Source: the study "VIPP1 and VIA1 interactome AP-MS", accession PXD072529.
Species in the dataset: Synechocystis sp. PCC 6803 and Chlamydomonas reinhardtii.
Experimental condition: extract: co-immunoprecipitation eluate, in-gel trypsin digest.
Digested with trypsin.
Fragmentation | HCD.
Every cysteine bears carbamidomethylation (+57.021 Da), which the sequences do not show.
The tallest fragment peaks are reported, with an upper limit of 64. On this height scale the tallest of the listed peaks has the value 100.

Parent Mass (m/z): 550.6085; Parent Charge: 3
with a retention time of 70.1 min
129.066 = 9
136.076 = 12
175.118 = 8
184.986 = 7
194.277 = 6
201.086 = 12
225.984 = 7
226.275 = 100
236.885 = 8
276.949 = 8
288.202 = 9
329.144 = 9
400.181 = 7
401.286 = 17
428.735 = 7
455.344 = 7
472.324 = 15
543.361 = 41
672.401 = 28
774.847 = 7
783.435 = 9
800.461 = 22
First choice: AGAEAYSAEQEAAILR
Conf.: confident
Elemental formula: C70H112N20O26; Mass error: -1.2 ppm; Intensity explained: 56%; Backbone bonds with an ion: 10 of 15; Organism: Chlamydomonas reinhardtii; Measured neutral mass: 1648.804 Da; Residues whose order the peaks leave open: A1-G2, A3-E4, Y6-E9
Peak identities: 543.361: y(5); 672.401: y(6); 800.461: y(7); 401.286: y(3); 472.324: y(4); 136.076: imm. Y; 201.086: internal AE; 129.066: b(2); 329.144: b(4); 783.435: y(7)-NH3; 288.202: y(2); 175.118: y(1); 400.181: b(5)